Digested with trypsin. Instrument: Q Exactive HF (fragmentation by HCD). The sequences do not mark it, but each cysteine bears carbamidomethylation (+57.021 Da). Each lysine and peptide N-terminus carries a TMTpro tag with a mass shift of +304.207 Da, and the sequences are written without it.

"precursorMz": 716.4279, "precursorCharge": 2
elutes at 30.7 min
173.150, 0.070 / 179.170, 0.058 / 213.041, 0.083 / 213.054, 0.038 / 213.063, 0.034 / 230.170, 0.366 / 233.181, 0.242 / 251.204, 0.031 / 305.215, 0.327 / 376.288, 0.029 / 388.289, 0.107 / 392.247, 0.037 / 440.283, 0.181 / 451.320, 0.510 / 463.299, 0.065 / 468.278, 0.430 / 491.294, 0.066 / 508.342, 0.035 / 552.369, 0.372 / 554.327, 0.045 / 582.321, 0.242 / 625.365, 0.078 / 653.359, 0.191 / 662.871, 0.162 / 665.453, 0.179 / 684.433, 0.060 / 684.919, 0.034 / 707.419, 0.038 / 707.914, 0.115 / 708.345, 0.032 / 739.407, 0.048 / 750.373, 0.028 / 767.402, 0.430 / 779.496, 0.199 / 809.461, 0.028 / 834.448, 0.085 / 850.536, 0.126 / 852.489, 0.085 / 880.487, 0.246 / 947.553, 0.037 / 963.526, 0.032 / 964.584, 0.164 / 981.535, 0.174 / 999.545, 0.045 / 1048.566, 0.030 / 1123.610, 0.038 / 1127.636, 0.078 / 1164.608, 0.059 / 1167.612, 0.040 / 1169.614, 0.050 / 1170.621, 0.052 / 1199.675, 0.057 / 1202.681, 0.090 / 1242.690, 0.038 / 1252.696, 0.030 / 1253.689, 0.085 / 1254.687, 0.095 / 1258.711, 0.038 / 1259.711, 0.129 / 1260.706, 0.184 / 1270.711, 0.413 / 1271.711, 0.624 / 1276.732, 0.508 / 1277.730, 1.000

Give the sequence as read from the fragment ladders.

Neutral precursor mass: 1430.841 Da, from m/z 716.4279 at charge 2+.

y ions, from the C-terminus, starting at water plus a proton (19.018):
y1 451.320: +432.302 = K(+304.21)
y2 552.369: +101.049 = T
y3 665.453: +113.084 = L/I
y4 779.496: +114.043 = N
y5 850.536: +71.040 = A
y6 964.584: +114.048 = N
What remains between the final y ion and the whole peptide (MH+)? 467.26 = Y with the terminal +304.21

With a proton (1.007) as the starting point, the b ladder from the N-terminus reads:
b1 468.278: +467.271 = Y with the terminal +304.21
b2 582.321: +114.043 = N
b3 653.359: +71.038 = A
b4 767.402: +114.043 = N
b5 880.487: +113.085 = L/I
b6 981.535: +101.048 = T
Whole peptide (MH+, less water) minus the last b ion: 432.30 = K(+304.21)

matched_peptide = YNANLTK; calculated_mass = 1430.838 Da. The masses do not tell L from I, so that choice is not read from the ladders.

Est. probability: 0.99
Peak assignments:
- y1, 451.320
- y2, 552.369
- y3, 665.453
- y4, 779.496
- y5, 850.536
- y6, 964.584
- b1, 468.278
- b2, 582.321
- b3, 653.359
- b4, 767.402
- b5, 880.487
- b6, 981.535
- y6-17, 947.553
- b4-17, 750.373
- b6-18, 963.526
- a1, 440.283
- a2, 554.327
- a3, 625.365
- a4, 739.407
- a5, 852.489
- p-18(2+), 707.419
- p-17(2+), 707.914
- whole tag, 305.215